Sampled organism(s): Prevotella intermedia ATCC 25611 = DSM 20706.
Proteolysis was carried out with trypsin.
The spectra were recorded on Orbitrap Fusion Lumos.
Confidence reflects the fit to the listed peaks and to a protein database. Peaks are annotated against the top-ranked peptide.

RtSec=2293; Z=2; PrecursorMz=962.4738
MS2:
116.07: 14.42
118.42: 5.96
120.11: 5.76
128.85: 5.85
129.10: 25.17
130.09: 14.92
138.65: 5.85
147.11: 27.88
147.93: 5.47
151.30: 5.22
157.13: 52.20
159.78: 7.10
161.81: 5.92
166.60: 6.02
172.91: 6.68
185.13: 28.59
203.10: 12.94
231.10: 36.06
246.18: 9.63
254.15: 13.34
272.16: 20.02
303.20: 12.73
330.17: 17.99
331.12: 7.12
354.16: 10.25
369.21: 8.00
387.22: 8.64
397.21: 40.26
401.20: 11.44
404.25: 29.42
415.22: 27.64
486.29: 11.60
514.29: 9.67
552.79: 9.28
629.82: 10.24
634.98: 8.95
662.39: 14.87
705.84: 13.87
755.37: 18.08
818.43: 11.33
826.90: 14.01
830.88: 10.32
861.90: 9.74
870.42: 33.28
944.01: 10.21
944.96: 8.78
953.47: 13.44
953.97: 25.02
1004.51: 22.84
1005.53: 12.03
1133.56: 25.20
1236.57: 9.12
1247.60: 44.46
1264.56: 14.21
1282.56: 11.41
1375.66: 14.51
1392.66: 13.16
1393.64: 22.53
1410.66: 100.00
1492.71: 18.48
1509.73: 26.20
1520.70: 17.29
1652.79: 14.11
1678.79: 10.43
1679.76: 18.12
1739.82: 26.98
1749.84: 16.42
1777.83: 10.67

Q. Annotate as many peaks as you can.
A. 129.10 = y1-H2O; 130.09 = y1-NH3; 147.11 = y1; 157.13 = a2; 185.13 = b2; 203.10 = int(SE[Methyl]-CO); 231.10 = int(SE[Methyl]); 246.18 = y2; 254.15 = b3-H2O; 272.16 = b3; 303.20 = y3; 330.17 = int(SE[Methyl]V); 387.22 = y4-NH3; 397.21 = b4-H2O; 404.25 = y4; 415.22 = b4; 486.29 = a5; 514.29 = b5; 705.84 = y11++; 755.37 = y12++; 818.43 = y7; 826.90 = y13++; 830.88 = b14-H2O++; 861.90 = y14-NH3++; 870.42 = y14++; 953.47 = precursor-H2O++; 953.97 = precursor-NH3++; 1004.51 = y8; 1133.56 = y9; 1247.60 = y10; 1392.66 = y11-H2O; 1393.64 = y11-NH3; 1410.66 = y11; 1492.71 = y12-NH3; 1509.73 = y12; 1520.70 = b12; 1652.79 = y13; 1739.82 = y14; 1749.84 = a15; 1777.83 = b15

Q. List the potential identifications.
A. AISE[Methyl]VYNEWREETGVK
Probability: 0.90
Alternative assignments: none close

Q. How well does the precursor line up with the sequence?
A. Calc. m/z 962.4760, error -2.3 ppm.